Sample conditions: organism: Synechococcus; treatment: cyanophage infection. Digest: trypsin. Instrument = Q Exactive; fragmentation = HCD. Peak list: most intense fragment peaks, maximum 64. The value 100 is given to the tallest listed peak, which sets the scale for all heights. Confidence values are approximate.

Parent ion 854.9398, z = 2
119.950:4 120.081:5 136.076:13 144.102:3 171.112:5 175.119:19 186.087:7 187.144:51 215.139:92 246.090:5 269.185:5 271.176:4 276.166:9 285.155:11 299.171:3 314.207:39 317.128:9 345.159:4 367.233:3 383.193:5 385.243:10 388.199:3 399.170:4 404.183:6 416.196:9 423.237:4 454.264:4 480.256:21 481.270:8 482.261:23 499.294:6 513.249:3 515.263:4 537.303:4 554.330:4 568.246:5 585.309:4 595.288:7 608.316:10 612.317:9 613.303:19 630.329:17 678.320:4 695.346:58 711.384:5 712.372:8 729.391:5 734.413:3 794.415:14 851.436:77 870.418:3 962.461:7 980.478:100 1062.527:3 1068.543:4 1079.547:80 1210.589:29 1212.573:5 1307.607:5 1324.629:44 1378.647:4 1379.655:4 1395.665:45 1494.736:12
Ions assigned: 120.081 = immonium F, 171.112 = int(VA), 186.087 = int(AN), 187.144 = a(2), 215.139 = b(2), 246.090 = int(NM), 285.155 = int(VAN), 314.207 = b(3), 317.128 = int(ANM), 345.159 = int(NMV), 367.233 = b(4)-H2O, 385.243 = b(4), 416.196 = int(VANM), 481.270 = b(5)-H2O, 482.261 = b(5)-NH3, 499.294 = b(5), 612.317 = b(6)-H2O, 613.303 = b(6)-NH3, 630.329 = b(6), 678.320 = y(6)-NH3, 695.346 = y(6), 711.384 = b(7)-H2O, 712.372 = b(7)-NH3, 729.391 = b(7), 794.415 = y(7), 851.436 = y(8), 962.461 = y(9)-H2O, 980.478 = y(9), 1062.527 = y(10)-NH3, 1079.547 = y(10), 1210.589 = y(11), 1307.607 = y(12)-NH3, 1324.629 = y(12), 1378.647 = y(13)-NH3, 1379.655 = y(13)-NH3 M+1, 1395.665 = y(13), 1494.736 = y(14)
Hits:
- TLVANMVEGVDQGFTK (prob. 90%)
Chemical formula: C74H121N19O25S | Error: +8.7 ppm | Backbone bonds with an ion: 9 of 15 | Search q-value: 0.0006 | Precursor neutral mass: 1707.865 Da